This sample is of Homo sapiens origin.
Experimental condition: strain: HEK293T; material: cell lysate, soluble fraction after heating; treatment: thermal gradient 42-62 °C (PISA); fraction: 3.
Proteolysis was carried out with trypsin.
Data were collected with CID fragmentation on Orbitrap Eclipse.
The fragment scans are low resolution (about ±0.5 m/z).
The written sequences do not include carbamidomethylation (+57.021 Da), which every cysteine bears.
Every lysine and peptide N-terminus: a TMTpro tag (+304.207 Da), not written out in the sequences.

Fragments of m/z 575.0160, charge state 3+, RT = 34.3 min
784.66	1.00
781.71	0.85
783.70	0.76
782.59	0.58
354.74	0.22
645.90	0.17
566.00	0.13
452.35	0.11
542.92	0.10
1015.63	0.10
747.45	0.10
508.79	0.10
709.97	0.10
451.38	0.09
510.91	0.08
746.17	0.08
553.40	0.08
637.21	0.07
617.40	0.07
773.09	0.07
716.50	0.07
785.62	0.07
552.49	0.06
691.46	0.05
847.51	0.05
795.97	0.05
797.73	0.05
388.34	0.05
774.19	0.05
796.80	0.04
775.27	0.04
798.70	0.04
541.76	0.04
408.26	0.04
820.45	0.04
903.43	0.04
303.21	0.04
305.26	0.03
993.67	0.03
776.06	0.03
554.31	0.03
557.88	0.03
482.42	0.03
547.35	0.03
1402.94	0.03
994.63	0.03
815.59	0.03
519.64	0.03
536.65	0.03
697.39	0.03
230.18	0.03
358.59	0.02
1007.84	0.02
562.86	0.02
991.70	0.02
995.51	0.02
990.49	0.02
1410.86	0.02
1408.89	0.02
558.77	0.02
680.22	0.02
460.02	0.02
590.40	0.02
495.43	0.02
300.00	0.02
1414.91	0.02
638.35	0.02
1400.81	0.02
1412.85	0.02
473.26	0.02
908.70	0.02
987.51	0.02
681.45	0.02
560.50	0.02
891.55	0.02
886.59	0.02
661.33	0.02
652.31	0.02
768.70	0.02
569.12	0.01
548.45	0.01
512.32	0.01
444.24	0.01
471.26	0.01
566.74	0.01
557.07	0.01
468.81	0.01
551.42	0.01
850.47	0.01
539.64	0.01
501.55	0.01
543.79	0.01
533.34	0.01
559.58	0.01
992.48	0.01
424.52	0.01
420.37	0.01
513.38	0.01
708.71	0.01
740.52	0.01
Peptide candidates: {"PSQVVAETRK": "highly likely"}
Explained intensity: 11%; Cleavages seen: 5 of 9; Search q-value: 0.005; Measured neutral mass: 1722.026 Da; Stretches of unproven order: P1-Q3, A6-E7, T8-R9
Fragment assignments:
- 354.74: y(3) 2+
- 408.26: b(5) 2+
- 451.38: y(1)
- 590.40: y(2)-NH3
- 617.40: b(3)
- 637.21: b(9) 2+
- 691.46: y(3)-NH3
- 716.50: b(4)
- 815.59: b(5)
- 1007.84: y(6)
- 1015.63: b(7)